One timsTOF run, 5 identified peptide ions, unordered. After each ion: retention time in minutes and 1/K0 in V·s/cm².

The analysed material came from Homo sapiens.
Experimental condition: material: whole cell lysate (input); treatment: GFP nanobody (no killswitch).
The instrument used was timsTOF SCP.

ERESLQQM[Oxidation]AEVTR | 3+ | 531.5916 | 15.9 min | 0.805
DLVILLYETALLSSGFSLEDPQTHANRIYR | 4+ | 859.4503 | 63.6 min | 1.040
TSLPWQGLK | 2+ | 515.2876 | 37.7 min | 0.833
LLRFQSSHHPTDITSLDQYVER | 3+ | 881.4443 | 36.8 min | 1.014
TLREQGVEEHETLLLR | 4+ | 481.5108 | 28.5 min | 0.827